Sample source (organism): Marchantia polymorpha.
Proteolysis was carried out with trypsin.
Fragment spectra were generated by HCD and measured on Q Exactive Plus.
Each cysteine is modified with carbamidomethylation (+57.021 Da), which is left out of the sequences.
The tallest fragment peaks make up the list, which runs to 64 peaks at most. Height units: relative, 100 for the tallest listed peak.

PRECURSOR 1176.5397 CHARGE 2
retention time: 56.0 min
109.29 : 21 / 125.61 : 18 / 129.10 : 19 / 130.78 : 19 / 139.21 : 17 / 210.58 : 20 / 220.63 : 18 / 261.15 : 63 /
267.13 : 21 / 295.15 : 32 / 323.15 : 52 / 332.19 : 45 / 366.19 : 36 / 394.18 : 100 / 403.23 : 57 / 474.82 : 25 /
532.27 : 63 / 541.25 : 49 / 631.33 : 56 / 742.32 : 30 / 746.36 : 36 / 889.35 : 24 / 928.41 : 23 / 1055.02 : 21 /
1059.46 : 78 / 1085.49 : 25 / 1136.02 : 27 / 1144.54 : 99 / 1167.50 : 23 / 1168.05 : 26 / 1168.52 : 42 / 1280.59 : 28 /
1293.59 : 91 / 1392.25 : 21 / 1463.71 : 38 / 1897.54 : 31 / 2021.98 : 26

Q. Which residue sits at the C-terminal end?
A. K, lysine.

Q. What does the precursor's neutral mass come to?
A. Result 2351.065 Da; calc: (m/z − 1.00728) × 2.

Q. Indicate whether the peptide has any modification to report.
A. Yes, report oxidation on M9.

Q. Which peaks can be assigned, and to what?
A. 129.10 = y1-H2O, 261.15 = y2, 295.15 = a4, 323.15 = b4, 332.19 = y3, 366.19 = a5, 394.18 = b5, 403.23 = y4, 532.27 = y5, 541.25 = b6, 631.33 = y6, 742.32 = b8, 746.36 = y7, 889.35 = b9, 1059.46 = b11, 1144.54 = parent-CH4SO(2+), 1168.05 = parent-NH3(2+), 1293.59 = y12, 1463.71 = y14

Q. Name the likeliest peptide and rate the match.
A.
1. AGGHAFSNM(ox)AVGYNNVDVEAANK [99%]

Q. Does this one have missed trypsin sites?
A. No.